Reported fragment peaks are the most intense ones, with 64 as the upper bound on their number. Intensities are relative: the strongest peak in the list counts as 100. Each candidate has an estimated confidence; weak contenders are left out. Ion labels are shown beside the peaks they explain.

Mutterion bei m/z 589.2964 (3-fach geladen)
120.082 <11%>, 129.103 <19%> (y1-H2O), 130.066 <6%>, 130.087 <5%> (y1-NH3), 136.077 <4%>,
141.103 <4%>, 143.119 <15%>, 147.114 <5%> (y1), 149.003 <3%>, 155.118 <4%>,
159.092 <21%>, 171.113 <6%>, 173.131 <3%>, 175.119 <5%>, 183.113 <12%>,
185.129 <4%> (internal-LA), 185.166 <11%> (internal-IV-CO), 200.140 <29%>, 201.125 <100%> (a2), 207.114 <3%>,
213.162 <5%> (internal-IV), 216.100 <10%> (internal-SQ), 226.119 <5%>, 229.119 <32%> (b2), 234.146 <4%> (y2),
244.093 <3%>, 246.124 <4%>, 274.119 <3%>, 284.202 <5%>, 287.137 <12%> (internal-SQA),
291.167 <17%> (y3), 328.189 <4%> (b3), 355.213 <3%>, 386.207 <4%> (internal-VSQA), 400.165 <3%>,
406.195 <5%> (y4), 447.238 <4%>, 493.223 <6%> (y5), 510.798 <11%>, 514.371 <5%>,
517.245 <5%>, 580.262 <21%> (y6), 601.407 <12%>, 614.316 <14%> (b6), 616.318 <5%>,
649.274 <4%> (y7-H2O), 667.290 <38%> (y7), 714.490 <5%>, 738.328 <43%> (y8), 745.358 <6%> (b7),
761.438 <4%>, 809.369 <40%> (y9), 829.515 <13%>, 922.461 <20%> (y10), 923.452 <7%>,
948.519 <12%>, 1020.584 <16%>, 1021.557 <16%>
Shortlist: {"DIVSQAMVLAASSSDGSK": 0.99}
Modifications: none
Calculated mass: 1764.8564 Da
Share of listed intensity explained: 61%

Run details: Sample source (organism): Arabidopsis thaliana. Experimental condition: strain: Col-0; genotype: wild type; material: seedlings (cotyledons); treatment: lincomycin; time: 6 days after sowing; extract: soluble protein fraction. Protein digestion was performed with trypsin. Source instrument: Q Exactive.